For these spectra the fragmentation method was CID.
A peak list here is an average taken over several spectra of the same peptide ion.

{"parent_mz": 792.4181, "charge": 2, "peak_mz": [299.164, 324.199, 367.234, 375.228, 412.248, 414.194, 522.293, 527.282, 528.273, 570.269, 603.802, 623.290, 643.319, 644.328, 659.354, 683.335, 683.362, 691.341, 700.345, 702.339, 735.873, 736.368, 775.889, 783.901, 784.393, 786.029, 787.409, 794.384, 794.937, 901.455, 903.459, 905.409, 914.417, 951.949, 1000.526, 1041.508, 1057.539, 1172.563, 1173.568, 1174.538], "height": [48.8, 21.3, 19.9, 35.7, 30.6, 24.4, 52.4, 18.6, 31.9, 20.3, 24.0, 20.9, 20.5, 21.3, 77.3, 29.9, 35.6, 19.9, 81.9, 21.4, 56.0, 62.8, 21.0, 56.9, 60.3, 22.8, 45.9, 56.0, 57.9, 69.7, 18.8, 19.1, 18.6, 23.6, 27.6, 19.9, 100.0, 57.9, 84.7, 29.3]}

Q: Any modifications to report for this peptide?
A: No reportable modification.

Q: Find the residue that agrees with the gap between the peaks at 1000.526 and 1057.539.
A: The separation is 57.013, consistent with glycine (G) at residue mass 57.021.

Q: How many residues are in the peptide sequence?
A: 14 residues long.

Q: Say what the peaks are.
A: y3 +ISR (375.228); y4 +F (522.293); y5 +H (659.354); y6 +Q (787.409); y7 +N (901.455); y8 +V (1000.526); y9 +G (1057.539); y10 +D (1172.563); y11^2 +I (643.319); y12^2 +N (700.345); y13^2 +A (735.873); b3 +LAN (299.164); b4 +I (412.248); b5 +D (527.282); b7 +GV (683.362); y12-18^2 (691.341); p-17^2 (783.901); int. ANID (414.194); y13^2 iso1 (736.368); p-17^2 iso1 (784.393)

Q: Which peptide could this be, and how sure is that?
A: LANIDGVNQHFISR 0.99

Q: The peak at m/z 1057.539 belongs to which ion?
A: At m/z 1057.539: y9, corresponding to the last 9 residues (GVNQHFISR), charge 1+.